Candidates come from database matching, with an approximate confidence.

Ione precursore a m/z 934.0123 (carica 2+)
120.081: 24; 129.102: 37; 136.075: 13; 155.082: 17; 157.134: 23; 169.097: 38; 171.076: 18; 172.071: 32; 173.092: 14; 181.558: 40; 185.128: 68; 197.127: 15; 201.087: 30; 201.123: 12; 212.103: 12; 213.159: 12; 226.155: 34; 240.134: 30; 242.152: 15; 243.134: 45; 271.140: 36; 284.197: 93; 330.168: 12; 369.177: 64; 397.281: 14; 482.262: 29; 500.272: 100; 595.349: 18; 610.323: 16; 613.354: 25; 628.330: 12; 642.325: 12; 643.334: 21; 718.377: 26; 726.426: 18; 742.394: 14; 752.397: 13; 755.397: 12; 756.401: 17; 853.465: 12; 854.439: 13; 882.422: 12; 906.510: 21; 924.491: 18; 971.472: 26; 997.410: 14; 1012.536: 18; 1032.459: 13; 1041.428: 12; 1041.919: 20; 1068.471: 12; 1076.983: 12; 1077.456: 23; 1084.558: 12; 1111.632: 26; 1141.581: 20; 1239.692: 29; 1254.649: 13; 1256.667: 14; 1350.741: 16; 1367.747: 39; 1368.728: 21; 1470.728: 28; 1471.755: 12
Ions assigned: 500.272 [y5], 628.330 [y6], 1012.536 [y10], 1141.581 [y11], 1254.649 [y12], 1470.728 [y14], 185.128 [b2], 284.197 [b3], 397.281 [b4], 613.354 [b6], 726.426 [b7], 1111.632 [b11], 1239.692 [b12], 1367.747 [b13], 243.134 [y2-H2O], 482.262 [y5-H2O], 610.323 [y6-H2O], 595.349 [b6-H2O], 1350.741 [b13-NH3], 157.134 [a2], 169.097 [internal PA], 173.092 [internal AE-CO], 201.087 [internal AE], 201.123 [internal IS], 213.159 [internal LV], 240.134 [internal PAA], 330.168 [internal ISE], 369.177 [internal PAAE]
Candidate sequences:
- ALVISELEGKAQQPAAEL | 99%
Chemical formula: C82H139N21O28
Intensity explained: 56%
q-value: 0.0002
Protein match: Tripartite motif-containing protein 26 (TRIM26, Q12899)
Measured neutral mass: 1866.010 Da

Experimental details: This sample is of Homo sapiens origin. Protease used: chymotrypsin. The mass spectrometer used was Orbitrap Eclipse, with HCD as the fragmentation method.